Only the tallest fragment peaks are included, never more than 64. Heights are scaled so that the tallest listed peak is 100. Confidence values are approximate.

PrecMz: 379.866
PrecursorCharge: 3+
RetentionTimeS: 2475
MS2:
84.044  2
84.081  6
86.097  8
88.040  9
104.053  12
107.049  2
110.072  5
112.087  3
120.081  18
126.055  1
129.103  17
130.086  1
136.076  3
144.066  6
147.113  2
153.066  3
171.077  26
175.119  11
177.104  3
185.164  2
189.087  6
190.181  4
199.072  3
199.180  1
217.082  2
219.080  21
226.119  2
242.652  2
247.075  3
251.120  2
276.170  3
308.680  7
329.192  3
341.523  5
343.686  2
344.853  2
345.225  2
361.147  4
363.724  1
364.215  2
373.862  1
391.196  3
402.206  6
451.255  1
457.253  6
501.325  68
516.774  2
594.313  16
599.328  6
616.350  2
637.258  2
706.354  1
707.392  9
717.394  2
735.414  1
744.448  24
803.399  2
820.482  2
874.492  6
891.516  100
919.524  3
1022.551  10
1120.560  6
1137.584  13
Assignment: DMFKDGLRR (confidence 99%)
Calculated monoisotopic mass: 1136.5761 Da
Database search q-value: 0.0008
From protein: Rab GTPase-binding effector protein 1 (RABEP1, Q15276)
Location: 396-404
Observed mass: 1136.576 Da
Assigned peaks: 84.081 -> Imm-K-NH3 | 86.097 -> Imm-L/I | 88.040 -> a1 | 104.053 -> Imm-M | 112.087 -> Imm-R-NH3 | 120.081 -> Imm-F | 175.119 -> y1 | 219.080 -> a2 | 242.652 -> y4-NH3²⁺ | 247.075 -> b2 | 276.170 -> internal FK | 308.680 -> y5²⁺ | 341.523 -> y8³⁺ | 363.724 -> y6-H2O²⁺ | 364.215 -> y6-NH3²⁺ | 373.862 -> precursor-H2O³⁺ | 391.196 -> internal FKD | 501.325 -> y4 | 599.328 -> y5-NH3 | 616.350 -> y5 | 637.258 -> b5 | 744.448 -> y6 | 874.492 -> y7-NH3 | 891.516 -> y7 | 1022.551 -> y8 | 1137.584 -> precursor

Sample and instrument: Sample: Homo sapiens. The sample: extract: MHC class I immunoprecipitated peptides. The peptides were analyzed without enzymatic digestion. Measurements were performed with orbitrap as the instrument.